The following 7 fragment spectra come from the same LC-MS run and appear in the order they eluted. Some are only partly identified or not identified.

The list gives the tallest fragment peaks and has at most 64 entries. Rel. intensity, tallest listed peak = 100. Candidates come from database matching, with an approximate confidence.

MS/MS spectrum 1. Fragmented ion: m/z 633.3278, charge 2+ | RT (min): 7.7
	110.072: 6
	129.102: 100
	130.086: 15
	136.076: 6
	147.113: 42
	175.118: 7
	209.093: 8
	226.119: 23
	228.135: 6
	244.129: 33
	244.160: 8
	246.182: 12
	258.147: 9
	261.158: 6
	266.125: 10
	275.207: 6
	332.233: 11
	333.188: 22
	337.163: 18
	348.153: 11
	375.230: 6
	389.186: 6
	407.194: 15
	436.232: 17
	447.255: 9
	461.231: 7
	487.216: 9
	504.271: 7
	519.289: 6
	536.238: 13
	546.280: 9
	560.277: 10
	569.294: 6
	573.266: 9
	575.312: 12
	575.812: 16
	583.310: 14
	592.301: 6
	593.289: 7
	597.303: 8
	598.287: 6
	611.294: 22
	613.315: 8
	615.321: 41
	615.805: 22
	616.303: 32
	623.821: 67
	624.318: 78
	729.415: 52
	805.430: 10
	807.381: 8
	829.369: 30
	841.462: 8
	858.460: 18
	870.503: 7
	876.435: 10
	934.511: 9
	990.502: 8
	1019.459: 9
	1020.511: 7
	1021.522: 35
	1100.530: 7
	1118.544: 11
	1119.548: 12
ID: DKYEPKEEVK selected as M+1
Probability: 99%
Modifications: none
Matched intensity: 57%
Backbone bonds with an ion: 7 of 9
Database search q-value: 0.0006
Observed mass: 1264.641 Da (M+1 peak)
Order taken from the database: P5-K6
Ions assigned:
m/z 129.102: y1-H2O
m/z 130.086: y1-NH3
m/z 136.076: imm Y
m/z 147.113: y1
m/z 226.119: b2-H2O
m/z 244.129: b2
m/z 246.182: y2
m/z 258.147: KE internal
m/z 389.186: b3-H2O
m/z 407.194: b3
m/z 504.271: y4
m/z 536.238: b4
m/z 575.312: y9²⁺
m/z 575.812: y9²⁺+i
m/z 583.310: PKEEV internal
m/z 623.821: p-H2O²⁺
m/z 624.318: p-NH3²⁺
m/z 729.415: y6
m/z 858.460: y7
m/z 1021.522: y8
m/z 1100.530: b9-H2O
m/z 1118.544: b9
m/z 1119.548: b9+i

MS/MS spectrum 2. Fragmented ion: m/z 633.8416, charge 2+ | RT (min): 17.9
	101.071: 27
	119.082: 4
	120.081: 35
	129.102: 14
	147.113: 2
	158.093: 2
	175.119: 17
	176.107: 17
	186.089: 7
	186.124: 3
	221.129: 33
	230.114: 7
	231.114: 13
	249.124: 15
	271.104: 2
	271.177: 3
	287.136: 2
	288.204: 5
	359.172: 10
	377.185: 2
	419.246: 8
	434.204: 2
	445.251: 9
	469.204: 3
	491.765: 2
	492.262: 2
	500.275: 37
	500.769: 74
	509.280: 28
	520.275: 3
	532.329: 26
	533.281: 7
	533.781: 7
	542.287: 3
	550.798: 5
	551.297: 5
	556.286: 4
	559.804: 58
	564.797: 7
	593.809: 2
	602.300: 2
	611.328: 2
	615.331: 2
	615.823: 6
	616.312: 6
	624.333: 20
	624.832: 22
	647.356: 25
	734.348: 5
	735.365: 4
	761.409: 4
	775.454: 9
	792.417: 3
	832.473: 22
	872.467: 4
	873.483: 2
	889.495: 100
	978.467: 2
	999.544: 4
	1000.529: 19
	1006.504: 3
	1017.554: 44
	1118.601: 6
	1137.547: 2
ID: FTQGGKDLMLR selected as M+1
Probability: 99%
Modifications: none
Matched intensity: 86%
Backbone bonds with an ion: 10 of 10
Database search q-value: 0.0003
Observed mass: 1265.669 Da (M+1 peak)
Order taken from the database: none
Ions assigned:
m/z 101.071: imm Q
m/z 120.081: imm F
m/z 158.093: y1-NH3
m/z 175.119: y1
m/z 186.089: QG internal
m/z 186.124: GK internal
m/z 221.129: a2
m/z 230.114: TQ internal
m/z 231.114: b2-H2O
m/z 249.124: b2
m/z 271.177: y2-NH3
m/z 287.136: TQG internal
m/z 288.204: y2
m/z 359.172: b3-H2O
m/z 377.185: b3
m/z 419.246: y3
m/z 434.204: b4
m/z 445.251: y8²⁺
m/z 500.275: y9-H2O²⁺
m/z 500.769: y9-NH3²⁺
m/z 509.280: y9²⁺
m/z 532.329: y4
m/z 550.798: y10-H2O²⁺
m/z 551.297: y10-H2O²⁺+i
m/z 559.804: y10²⁺
m/z 602.300: b6-NH3
m/z 624.333: p-H2O²⁺
m/z 624.832: p-H2O²⁺+i
m/z 647.356: y5
m/z 734.348: b7
m/z 775.454: y6
m/z 832.473: y7
m/z 872.467: y8-NH3
m/z 889.495: y8
m/z 978.467: b9
m/z 999.544: y9-H2O
m/z 1000.529: y9-NH3
m/z 1017.554: y9
m/z 1118.601: y10

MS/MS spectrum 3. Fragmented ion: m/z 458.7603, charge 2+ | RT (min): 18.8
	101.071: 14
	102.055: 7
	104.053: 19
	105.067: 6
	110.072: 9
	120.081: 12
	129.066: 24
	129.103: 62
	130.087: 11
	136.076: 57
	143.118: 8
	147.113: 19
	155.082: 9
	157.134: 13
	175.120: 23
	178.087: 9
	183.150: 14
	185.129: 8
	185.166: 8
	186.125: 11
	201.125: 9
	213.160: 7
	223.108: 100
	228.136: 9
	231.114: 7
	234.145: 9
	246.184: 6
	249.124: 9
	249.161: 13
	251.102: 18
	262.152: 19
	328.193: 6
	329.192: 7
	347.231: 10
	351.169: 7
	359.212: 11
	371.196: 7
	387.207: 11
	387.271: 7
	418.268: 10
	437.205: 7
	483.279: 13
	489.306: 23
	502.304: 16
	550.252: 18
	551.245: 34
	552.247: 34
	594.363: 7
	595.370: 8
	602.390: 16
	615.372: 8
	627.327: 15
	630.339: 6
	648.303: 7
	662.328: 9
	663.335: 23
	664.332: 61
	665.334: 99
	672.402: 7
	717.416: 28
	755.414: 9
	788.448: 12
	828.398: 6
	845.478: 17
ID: AGADLAALSK
Probability: 99%
Modifications: none
Matched intensity: 24%
Backbone bonds with an ion: 9 of 9
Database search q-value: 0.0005
Observed mass: 915.506 Da
Peptide ends: one end was not made by the enzyme
Order taken from the database: none
Ions assigned:
m/z 101.071: a2
m/z 129.066: b2
m/z 129.103: y1-H2O
m/z 130.087: y1-NH3
m/z 147.113: y1
m/z 234.145: y2
m/z 347.231: y3
m/z 359.212: y7²⁺
m/z 418.268: y4
m/z 489.306: y5
m/z 602.390: y6
m/z 717.416: y7
m/z 788.448: y8
m/z 845.478: y9

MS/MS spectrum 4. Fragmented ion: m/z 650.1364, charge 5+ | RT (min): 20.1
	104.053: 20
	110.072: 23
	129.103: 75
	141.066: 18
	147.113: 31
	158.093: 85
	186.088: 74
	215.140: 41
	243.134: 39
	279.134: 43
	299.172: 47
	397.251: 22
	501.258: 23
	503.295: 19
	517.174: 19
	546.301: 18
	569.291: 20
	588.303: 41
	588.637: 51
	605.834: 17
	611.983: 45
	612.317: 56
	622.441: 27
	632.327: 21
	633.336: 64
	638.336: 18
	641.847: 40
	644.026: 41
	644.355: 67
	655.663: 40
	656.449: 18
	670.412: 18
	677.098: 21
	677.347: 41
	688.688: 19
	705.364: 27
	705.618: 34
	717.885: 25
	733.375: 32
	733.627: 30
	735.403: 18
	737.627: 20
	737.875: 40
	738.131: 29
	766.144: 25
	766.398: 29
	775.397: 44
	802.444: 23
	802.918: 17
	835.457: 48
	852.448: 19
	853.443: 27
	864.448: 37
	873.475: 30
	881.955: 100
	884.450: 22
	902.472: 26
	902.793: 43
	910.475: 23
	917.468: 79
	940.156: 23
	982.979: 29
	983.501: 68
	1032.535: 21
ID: NALEIDANNKVVMAGGVDSHSHIAGAKVNTGR selected as M+1
Probability: 45%
Runners-up: NALEIDANN[+0.9840]KVVMAGGVDSHSHIAGAKVNTGR - 20%; NALEIDAN[+0.9840]NKVVMAGGVDSHSHIAGAKVNTGR - 20%
Observed mass: 3245.646 Da (M+1 peak)
Ions assigned, assuming the first:
m/z 104.053: imm M
m/z 110.072: imm H
m/z 158.093: a2
m/z 186.088: b2
m/z 215.140: LE-CO internal
m/z 243.134: LE internal
m/z 299.172: b3
m/z 546.301: y5
m/z 569.291: y17³⁺
m/z 588.303: y18³⁺
m/z 588.637: y18³⁺+i
m/z 605.834: y12²⁺
m/z 611.983: y19³⁺
m/z 612.317: y19³⁺+i
m/z 655.663: y20³⁺
m/z 688.688: y21³⁺
m/z 717.885: y14²⁺
m/z 733.375: b14-H2O²⁺
m/z 766.398: y15-H2O²⁺
m/z 775.397: y15²⁺
m/z 802.444: y8
m/z 853.443: y17²⁺
m/z 881.955: y18²⁺
m/z 902.472: y27³⁺
m/z 917.468: y19²⁺
m/z 940.156: y28³⁺
m/z 982.979: y20²⁺
m/z 1032.535: y21²⁺

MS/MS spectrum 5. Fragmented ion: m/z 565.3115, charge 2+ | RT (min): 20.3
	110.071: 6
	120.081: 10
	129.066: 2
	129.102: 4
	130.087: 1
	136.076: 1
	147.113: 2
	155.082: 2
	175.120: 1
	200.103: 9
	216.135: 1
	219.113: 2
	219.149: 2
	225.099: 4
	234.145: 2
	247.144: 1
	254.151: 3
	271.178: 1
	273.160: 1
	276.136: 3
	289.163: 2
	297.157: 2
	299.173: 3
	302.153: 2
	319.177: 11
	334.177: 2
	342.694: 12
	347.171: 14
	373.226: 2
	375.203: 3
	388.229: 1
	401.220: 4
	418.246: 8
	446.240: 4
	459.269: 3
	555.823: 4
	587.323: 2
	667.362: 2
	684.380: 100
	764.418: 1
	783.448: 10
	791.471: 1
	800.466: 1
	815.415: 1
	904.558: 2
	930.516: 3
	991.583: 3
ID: AGAFVPQAVGGR
Probability: 99%
Modifications: none
Matched intensity: 80%
Backbone bonds with an ion: 9 of 11
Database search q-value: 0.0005
Observed mass: 1128.608 Da
Peptide ends: one end was not made by the enzyme
Order taken from the database: A1-G2
Ions assigned:
m/z 120.081: imm F
m/z 129.066: b2
m/z 175.120: y1
m/z 200.103: b3
m/z 219.113: AF internal
m/z 219.149: FV-CO internal
m/z 247.144: FV internal
m/z 276.136: GAF internal
m/z 289.163: y3
m/z 297.157: PQA internal
m/z 299.173: QAV internal
m/z 319.177: a4
m/z 334.177: y7-NH3²⁺
m/z 342.694: y7²⁺
m/z 347.171: b4
m/z 375.203: GAFV internal
m/z 388.229: y4
m/z 418.246: a5
m/z 446.240: b5
m/z 459.269: y5
m/z 587.323: y6
m/z 684.380: y7
m/z 783.448: y8
m/z 930.516: y9

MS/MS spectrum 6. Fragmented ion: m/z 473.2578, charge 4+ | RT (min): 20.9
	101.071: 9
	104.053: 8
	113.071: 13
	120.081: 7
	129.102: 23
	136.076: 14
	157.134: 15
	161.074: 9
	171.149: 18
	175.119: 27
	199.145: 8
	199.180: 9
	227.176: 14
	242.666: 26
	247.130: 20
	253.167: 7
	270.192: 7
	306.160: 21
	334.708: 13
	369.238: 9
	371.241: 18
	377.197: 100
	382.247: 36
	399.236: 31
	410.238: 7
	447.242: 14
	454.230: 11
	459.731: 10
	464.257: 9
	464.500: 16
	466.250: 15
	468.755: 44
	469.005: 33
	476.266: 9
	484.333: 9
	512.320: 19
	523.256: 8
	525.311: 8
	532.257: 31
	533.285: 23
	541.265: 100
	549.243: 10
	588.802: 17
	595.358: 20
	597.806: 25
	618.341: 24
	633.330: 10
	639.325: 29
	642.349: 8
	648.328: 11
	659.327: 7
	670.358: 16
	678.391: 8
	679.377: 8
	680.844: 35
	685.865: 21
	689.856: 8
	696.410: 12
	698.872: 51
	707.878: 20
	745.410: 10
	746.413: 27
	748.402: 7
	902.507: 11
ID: LREITT[-18.0106]IYRNDGVAMR
Probability: 45%
Runners-up: LREIT[-18.0106]TIYRNDGVAMR - 40%
Observed mass: 1889.002 Da
Ions assigned, assuming the first:
m/z 104.053: imm M
m/z 136.076: imm Y
m/z 175.119: y1
m/z 253.167: b2-NH3
m/z 270.192: b2
m/z 306.160: y2
m/z 371.241: a3
m/z 377.197: y3
m/z 399.236: b3
m/z 459.731: y8²⁺
m/z 468.755: p-H2O⁴⁺
m/z 469.005: p-NH3⁴⁺
m/z 476.266: y4
m/z 512.320: b4
m/z 532.257: y9-H2O²⁺
m/z 533.285: y5
m/z 541.265: y9²⁺
m/z 549.243: YRND internal
m/z 588.802: y10-H2O²⁺
m/z 595.358: b5-H2O
m/z 597.806: y10²⁺
m/z 639.325: y11²⁺
m/z 670.358: b11-H2O²⁺
m/z 678.391: b6-H2O
m/z 680.844: y12-H2O²⁺
m/z 689.856: y12²⁺
m/z 696.410: b6
m/z 698.872: b12-H2O²⁺
m/z 707.878: b12²⁺
m/z 748.402: b13-H2O²⁺

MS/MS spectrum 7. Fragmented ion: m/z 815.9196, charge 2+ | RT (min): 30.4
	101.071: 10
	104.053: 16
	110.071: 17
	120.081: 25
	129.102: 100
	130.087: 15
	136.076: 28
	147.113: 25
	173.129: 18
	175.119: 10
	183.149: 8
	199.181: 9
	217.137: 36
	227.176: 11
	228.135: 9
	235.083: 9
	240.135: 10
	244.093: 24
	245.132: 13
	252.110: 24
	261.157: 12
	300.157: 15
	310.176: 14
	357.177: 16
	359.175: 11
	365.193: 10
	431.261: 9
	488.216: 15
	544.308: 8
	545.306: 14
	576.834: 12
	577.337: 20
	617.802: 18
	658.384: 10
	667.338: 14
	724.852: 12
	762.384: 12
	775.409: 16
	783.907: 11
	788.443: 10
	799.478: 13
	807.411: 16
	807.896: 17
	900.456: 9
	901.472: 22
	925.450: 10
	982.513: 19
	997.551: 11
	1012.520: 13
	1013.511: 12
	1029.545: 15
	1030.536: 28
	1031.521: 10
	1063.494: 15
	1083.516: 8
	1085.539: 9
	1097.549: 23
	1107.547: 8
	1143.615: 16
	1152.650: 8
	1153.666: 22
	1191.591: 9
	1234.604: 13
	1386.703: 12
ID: MINELQNEINGLNK selected as M+1
Probability: 98%
Modifications: none
Matched intensity: 36%
Backbone bonds with an ion: 10 of 13
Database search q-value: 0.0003
Observed mass: 1629.825 Da (M+1 peak)
Order taken from the database: M1-I2, N7-E8, G11-L12
Ions assigned:
m/z 101.071: imm Q
m/z 104.053: imm M
m/z 129.102: y1-H2O
m/z 130.087: y1-NH3
m/z 147.113: y1
m/z 217.137: a2
m/z 245.132: b2
m/z 261.157: y2
m/z 357.177: INE internal
m/z 359.175: b3
m/z 431.261: y4
m/z 488.216: b4
m/z 545.306: y5
m/z 658.384: y6
m/z 901.472: y8
m/z 1012.520: y9-NH3
m/z 1029.545: y9
m/z 1085.539: b9

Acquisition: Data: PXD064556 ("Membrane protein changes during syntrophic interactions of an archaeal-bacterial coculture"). The study covers Nitratidesulfovibrio vulgaris str. Hildenborough and Methanococcus maripaludis S2. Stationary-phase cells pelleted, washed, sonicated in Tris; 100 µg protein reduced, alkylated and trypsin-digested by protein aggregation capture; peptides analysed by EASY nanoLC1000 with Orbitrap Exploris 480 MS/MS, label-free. Experimental condition: treatment: monoculture; material: whole cells; medium: CCMA medium, anaerobic, 37 °C; time: stationary phase. Protein digestion was performed with trypsin. Spectra were recorded on Orbitrap Exploris 480 using HCD fragmentation.